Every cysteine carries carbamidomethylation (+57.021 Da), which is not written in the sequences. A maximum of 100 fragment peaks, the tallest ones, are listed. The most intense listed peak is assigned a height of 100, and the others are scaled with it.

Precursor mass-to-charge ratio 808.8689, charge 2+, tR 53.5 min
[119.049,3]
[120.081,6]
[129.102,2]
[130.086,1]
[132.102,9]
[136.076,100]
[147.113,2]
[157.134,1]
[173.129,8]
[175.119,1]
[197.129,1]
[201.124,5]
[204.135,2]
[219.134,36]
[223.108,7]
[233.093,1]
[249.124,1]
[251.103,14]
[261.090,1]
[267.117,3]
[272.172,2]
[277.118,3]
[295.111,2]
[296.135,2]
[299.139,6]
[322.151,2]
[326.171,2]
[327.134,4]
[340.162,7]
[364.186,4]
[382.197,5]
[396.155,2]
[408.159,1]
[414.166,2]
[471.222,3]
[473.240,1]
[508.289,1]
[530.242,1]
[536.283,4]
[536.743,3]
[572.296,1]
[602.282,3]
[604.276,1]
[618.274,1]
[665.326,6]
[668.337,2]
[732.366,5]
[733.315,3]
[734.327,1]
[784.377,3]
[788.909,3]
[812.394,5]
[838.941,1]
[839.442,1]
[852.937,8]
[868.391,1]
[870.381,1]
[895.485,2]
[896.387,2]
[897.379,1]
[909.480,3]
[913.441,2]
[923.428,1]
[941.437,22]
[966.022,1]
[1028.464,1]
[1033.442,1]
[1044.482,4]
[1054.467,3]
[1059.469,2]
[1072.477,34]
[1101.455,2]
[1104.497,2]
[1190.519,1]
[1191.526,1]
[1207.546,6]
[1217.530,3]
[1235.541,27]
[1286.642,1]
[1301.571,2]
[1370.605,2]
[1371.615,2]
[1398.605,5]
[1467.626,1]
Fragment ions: [(120.081, "imm(F)"), (132.102, "y1"), (136.076, "imm(Y)"), (197.129, "int. PV"), (201.124, "y2-H2O"), (219.134, "y2"), (223.108, "int. YS-CO"), (233.093, "int. YS-H2O"), (249.124, "int. EF-CO"), (251.103, "int. YS"), (261.090, "int. EM"), (267.117, "int. MY-CO"), (277.118, "int. EF"), (295.111, "int. MY"), (299.139, "int. YY-CO"), (322.151, "b3-H2O"), (326.171, "int. PVE"), (327.134, "int. YY"), (340.162, "b3"), (364.186, "y3-H2O"), (382.197, "y3"), (396.155, "int. YYS-H2O"), (408.159, "int. FEM"), (414.166, "int. YYS"), (471.222, "b8^2"), (473.240, "int. PVEF"), (508.289, "a5"), (536.283, "b5"), (536.743, "b9^2"), (602.282, "int. PVEFE"), (618.274, "b10^2"), (665.326, "b6"), (812.394, "b7"), (913.441, "a8"), (923.428, "b8-H2O"), (941.437, "b8"), (1044.482, "a9"), (1054.467, "b9-H2O"), (1072.477, "b9"), (1207.546, "a10"), (1217.530, "b10-H2O"), (1235.541, "b10"), (1370.605, "a11"), (1371.615, "a11 iso1"), (1398.605, "b11"), (1467.626, "b12-H2O")]
Candidate peptides: {"TTHPVEFEMYYSL": 0.99}
Modified residues: none
Chemical formula: C75H105N15O23S
Calculated mass: 1615.7228 Da
Error: +0.2 ppm
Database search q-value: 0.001
Taxon: Cupriavidus necator
Measured neutral mass: 1615.723 Da
Specificity: one end was not made by the enzyme

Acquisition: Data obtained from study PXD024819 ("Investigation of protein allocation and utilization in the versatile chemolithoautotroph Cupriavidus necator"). The sample was obtained from Cupriavidus necator H16. Conditions of this sample: strain: H16 (DSM 428); genome: GCA_000009285.2; material: whole cells; setting: chemostat steady state; medium: minimal medium, ammonium limitation (fructose carbon source); dilution rate: 0.25 per hour. Cleaved with trypsin. Fragmentation: HCD; instrument: Q Exactive HF.